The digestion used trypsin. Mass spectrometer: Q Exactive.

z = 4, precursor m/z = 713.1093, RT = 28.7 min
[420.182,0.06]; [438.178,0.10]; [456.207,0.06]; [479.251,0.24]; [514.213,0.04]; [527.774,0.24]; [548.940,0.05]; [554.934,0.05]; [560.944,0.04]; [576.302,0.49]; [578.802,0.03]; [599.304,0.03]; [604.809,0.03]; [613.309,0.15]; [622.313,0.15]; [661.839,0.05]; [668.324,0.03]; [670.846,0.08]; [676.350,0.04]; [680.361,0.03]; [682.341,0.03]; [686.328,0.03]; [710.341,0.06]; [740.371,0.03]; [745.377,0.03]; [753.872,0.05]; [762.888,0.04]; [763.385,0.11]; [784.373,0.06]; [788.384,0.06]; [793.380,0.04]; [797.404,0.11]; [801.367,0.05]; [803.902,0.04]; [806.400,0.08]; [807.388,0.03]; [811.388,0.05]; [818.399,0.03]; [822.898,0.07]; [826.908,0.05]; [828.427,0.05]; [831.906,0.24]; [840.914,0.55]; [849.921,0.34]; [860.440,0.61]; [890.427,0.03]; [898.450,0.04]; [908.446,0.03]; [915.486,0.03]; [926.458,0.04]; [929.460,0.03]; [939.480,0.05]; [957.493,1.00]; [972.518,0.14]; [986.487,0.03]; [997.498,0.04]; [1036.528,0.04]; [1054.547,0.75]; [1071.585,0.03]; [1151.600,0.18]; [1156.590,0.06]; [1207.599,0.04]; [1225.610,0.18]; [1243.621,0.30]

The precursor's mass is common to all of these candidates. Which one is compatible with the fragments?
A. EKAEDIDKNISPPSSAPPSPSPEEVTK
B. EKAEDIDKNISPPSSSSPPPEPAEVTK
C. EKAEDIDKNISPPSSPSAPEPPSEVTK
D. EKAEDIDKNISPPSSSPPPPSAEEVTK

D, sequence EKAEDIDKNISPPSSSPPPPSAEEVTK. Matched b and y ion counts: 12 for A, 14 for B, 15 for C and 23 for D.

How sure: 0.99
Explained peaks: y6 (676.350), y7 (763.385), y8 (860.440), y9 (957.493), y9++ (479.251), y10 (1054.547), y10++ (527.774), y11 (1151.600), y11++ (576.302), y16++ (803.902), b6 (686.328), b7 (801.367), b8 (929.460), b10 (1156.590), b10++ (578.802), b11 (1243.621), b11++ (622.313), b12++ (670.846), b14++ (762.888), b15++ (806.400), b16++ (849.921), b17++ (898.450), b17+++ (599.304), y7-H2O (745.377), y9-H2O (939.480), y10-H2O (1036.528), b6-H2O (668.324), b11-H2O (1225.610), b11-H2O++ (613.309), b12-H2O++ (661.839), b14-H2O++ (753.872), b15-H2O++ (797.404), b16-H2O++ (840.914), b19-H2O++ (986.487), internal-PSAEE (514.213)